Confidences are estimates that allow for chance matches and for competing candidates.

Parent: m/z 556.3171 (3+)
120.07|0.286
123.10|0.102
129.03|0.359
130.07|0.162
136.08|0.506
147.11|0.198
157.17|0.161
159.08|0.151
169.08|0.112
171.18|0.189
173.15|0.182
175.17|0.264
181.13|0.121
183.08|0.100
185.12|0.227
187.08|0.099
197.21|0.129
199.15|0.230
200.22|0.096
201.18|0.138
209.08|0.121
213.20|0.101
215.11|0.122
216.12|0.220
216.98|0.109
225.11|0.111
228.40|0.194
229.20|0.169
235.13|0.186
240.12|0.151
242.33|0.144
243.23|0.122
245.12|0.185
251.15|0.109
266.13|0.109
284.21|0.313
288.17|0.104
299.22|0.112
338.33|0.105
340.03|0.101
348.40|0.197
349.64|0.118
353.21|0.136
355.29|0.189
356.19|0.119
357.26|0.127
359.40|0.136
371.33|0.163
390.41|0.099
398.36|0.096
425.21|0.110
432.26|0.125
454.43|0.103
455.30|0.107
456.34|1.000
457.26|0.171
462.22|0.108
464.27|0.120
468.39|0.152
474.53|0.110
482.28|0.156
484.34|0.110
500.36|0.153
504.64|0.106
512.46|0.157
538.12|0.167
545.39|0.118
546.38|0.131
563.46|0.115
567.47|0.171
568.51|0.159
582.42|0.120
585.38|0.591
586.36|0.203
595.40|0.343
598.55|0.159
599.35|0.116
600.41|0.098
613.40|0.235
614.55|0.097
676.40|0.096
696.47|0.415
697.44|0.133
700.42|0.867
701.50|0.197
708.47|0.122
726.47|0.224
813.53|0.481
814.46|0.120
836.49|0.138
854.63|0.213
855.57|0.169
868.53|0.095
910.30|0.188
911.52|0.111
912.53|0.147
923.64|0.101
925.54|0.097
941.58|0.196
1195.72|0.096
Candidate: EKIEIIQIDEPALR
Assignment confidence: 99%
PTMs: none
Molecular formula: C74H127N19O24
Bond coverage: 11 of 13
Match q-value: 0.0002
Residues the ladder does not order: E1-I3
Peak labels:
y(1)-H2O: 157.17
y(1): 175.17
y(2): 288.17
y(3): 359.40
b(3): 371.33
y(4): 456.34
y(4) isotope: 457.26
b(4)-H2O: 482.28
b(8) 2+: 484.34
b(4): 500.36
y(5): 585.38
y(5) isotope: 586.36
b(5)-H2O: 595.40
b(5): 613.40
b(5) isotope: 614.55
y(12)-H2O 2+: 696.47
y(6): 700.42
y(6) isotope: 701.50
b(6)-H2O: 708.47
b(6): 726.47
y(7): 813.53
y(7) isotope: 814.46
b(7): 854.63
y(8): 941.58

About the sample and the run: Source species: Buchnera aphidicola str. APS (Acyrthosiphon pisum). Sample conditions: strain: APS (symbiont of Acyrthosiphon pisum); material: Buchnera cells isolated from pea aphids; host: Acyrthosiphon pisum line LSR1, 4th instar. The peptides come from proteins digested with trypsin. The spectra were recorded on Orbitrap Fusion. Fragment m/z values are accurate only to about 0.5.